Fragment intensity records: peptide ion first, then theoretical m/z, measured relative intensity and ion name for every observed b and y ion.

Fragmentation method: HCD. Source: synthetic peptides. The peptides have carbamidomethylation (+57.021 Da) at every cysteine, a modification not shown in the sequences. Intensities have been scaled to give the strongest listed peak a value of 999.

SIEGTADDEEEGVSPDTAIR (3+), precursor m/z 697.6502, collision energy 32
175.12: 153 y1
201.12: 458 b2
288.20: 83 y2
330.17: 97 b3
336.69: 111 y6 2+
359.24: 69 y3
380.20: 69 y7 2+
387.19: 28 b4
460.29: 83 y4
488.24: 55 b5
559.27: 28 b6
575.31: 97 y5
672.37: 999 y6
674.30: 28 b7
759.40: 860 y7
789.33: 42 b8
858.47: 83 y8
915.49: 264 y9
918.37: 69 b9
1044.53: 97 y10
1047.41: 69 b10
1173.57: 42 y11
1233.48: 97 b12

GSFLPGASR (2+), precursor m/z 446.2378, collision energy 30
175.12: 60 y1
244.13: 150 y5 2+
292.13: 120 b3
390.21: 50 y4
487.26: 999 y5
600.35: 80 y6
747.41: 30 y7

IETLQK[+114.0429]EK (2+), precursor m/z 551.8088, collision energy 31
147.11: 100 y1
243.13: 390 b2
276.16: 60 y2
344.18: 140 b3
430.75: 70 y6 2+
518.29: 250 y3
646.35: 210 y4
759.44: 250 y5
860.48: 999 y6
989.53: 330 y7

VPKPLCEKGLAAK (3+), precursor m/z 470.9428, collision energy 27
147.11: 70 y1
197.13: 58 b2
218.15: 23 y2
325.22: 23 b3
438.73: 23 y8 2+
459.29: 58 y5
476.77: 12 b8 2+
495.28: 23 y9 2+
543.80: 999 y10 2+
587.39: 23 y6
597.34: 23 b11 2+
607.85: 325 y11 2+
632.86: 46 b12 2+
656.38: 523 y12 2+
716.43: 12 y7
876.46: 23 y8
1086.60: 81 y10

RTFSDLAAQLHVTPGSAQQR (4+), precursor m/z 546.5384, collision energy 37
175.12: 110 y1
258.16: 20 b2
303.18: 90 y2
372.19: 60 y7 2+
396.21: 40 b7 2+
405.22: 70 b3
431.24: 160 y3
431.72: 10 b8 2+
502.27: 110 y4
540.78: 60 y10 2+
589.31: 110 y5
597.32: 20 y11 2+
607.28: 999 b5
620.83: 130 b11 2+
646.33: 180 y6
670.36: 50 b12 2+
696.87: 50 y13 2+
720.37: 300 b6
720.88: 60 b13 2+
732.39: 20 y14 2+
743.38: 300 y7
791.40: 100 b7
797.92: 10 b15 2+
844.43: 250 y8
862.44: 30 b8
943.50: 140 y9
990.50: 60 b9
1080.55: 90 y10
1103.58: 120 b10
1193.64: 20 y11

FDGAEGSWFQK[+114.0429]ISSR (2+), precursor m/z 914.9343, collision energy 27
175.12: 70 y1
262.15: 160 y2
263.10: 110 b2
320.12: 330 b3
349.18: 789 y3
391.16: 160 b4
462.27: 460 y4
520.20: 180 b5
577.23: 70 b6
583.31: 30 y8 2+
655.34: 100 y10 2+
664.26: 70 b7
704.40: 410 y5
719.86: 170 y11 2+
755.38: 120 y12 2+
783.89: 440 y13 2+
832.46: 589 y6
841.40: 110 y14 2+
850.34: 110 b8
979.53: 889 y7
997.41: 50 b9
1125.46: 60 b10
1165.61: 649 y8
1252.64: 360 y9
1309.66: 999 y10
1367.60: 140 b11
1438.71: 380 y11
1480.69: 160 b12
1509.74: 30 y12
1566.77: 50 y13
1567.72: 50 b13

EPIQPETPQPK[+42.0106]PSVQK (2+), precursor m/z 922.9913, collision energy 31
147.11: 20 y1
227.10: 130 b2
275.17: 70 y2
340.19: 70 b3
374.24: 30 y3
461.27: 30 y4
468.25: 190 b4
525.80: 90 y9 2+
558.32: 679 y5
576.32: 50 y10 2+
689.37: 150 y12 2+
728.43: 30 y6
753.40: 20 y13 2+
795.39: 40 b7
825.48: 669 y7
953.54: 20 y8
1020.50: 30 b9
1050.59: 669 y9
1151.64: 200 y10
1280.68: 50 y11
1287.66: 30 b11
1377.74: 999 y12
1505.80: 20 y13